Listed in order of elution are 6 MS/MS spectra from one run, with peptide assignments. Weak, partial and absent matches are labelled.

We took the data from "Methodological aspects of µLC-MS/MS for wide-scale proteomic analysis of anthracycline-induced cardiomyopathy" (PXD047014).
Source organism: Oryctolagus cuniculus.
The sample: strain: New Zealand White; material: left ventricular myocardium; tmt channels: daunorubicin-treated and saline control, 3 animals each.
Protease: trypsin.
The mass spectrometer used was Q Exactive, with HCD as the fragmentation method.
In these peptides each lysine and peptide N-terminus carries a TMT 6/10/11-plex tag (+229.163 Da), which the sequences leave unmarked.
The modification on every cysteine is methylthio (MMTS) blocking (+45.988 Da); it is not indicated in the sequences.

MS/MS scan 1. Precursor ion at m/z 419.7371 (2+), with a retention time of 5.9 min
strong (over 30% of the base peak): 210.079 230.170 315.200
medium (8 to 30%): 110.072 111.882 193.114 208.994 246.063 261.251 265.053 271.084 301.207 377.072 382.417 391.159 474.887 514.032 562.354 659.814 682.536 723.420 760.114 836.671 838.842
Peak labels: none
Peptide: unknown
Neutral mass: 837.460 Da

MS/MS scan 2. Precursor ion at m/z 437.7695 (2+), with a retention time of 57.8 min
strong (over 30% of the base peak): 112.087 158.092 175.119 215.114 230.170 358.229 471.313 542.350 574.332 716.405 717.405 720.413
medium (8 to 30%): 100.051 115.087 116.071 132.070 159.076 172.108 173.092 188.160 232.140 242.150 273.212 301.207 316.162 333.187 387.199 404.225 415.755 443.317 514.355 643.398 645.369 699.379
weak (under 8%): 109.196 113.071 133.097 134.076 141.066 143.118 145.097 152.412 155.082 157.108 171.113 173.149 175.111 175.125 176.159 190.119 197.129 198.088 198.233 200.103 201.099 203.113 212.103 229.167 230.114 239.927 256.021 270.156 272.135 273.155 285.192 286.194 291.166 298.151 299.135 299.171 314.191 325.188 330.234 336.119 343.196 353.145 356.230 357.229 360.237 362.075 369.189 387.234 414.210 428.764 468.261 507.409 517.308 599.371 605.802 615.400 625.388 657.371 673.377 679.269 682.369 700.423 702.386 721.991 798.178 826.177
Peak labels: 175.119 y1, 232.140 y2, 333.187 y3, 404.225 y4, 517.308 y5, 574.332 y6, 301.207 b1, 358.229 b2, 471.313 b3, 542.350 b4, 643.398 b5, 700.423 b6, 157.108 y1-H2O, 158.092 y1-NH3, 215.114 y2-NH3, 316.162 y3-NH3, 387.199 y4-NH3, 625.388 b5-H2O, 273.212 a1, 330.234 a2, 443.317 a3, 514.355 a4, 615.400 a5, 428.764 p-H2O²⁺, 141.066 internal TG-H2O, 143.118 internal GL-CO, 145.097 internal AT-CO, 155.082 internal AT-H2O, 159.076 internal TG, 171.113 internal GL, 173.092 internal AT, 212.103 internal ATG-H2O, 230.114 internal ATG, 242.150 internal GLA, 343.196 internal GLAT, 112.087 imm. R-NH3, 230.170 cleaved tag
Peptide: AGLATGR (prob. 0.90)
Share of listed intensity explained: 62%
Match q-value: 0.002
Neutral mass: 873.524 Da

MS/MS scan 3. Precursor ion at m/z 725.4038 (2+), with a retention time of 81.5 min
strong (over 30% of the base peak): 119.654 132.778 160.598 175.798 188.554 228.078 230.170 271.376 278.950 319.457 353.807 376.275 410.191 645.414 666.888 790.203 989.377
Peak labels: none
Peptide: no reliable match
Neutral mass: 1448.793 Da

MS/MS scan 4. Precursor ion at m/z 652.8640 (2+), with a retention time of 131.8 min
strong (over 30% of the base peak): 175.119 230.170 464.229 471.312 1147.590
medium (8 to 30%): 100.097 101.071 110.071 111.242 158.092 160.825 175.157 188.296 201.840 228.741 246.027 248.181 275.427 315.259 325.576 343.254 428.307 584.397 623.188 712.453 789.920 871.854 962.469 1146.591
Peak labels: 175.119 y1, 464.229 y4, 962.469 y8, 343.254 b1, 471.312 b2, 584.397 b3, 712.453 b4, 158.092 y1-NH3, 315.259 a1, 101.071 imm. Q, 230.170 cleaved tag
Peptide: LQLQEASMR (prob. 0.90)
Share of listed intensity explained: 58%
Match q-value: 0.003
Neutral mass: 1303.713 Da

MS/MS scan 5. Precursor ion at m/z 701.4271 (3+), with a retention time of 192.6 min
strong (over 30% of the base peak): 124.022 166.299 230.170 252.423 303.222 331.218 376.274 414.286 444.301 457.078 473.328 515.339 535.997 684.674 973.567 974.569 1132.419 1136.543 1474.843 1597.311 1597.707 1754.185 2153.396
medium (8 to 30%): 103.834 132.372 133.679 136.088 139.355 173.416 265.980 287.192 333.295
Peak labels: 376.274 y1, 473.328 y2, 414.286 y5²⁺, 1474.843 y12, 331.218 b1, 444.301 b2, 515.339 b3, 303.222 a1, 230.170 cleaved tag
Peptide: TLAISSSLASDVVRPK (prob. 0.90)
Share of listed intensity explained: 41%
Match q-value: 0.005
Neutral mass: 2101.259 Da

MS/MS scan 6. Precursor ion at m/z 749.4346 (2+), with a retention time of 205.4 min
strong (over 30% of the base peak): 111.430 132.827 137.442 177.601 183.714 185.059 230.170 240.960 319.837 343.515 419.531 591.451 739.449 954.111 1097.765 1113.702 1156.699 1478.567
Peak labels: none
Peptide: no peptide assigned
Neutral mass: 1496.855 Da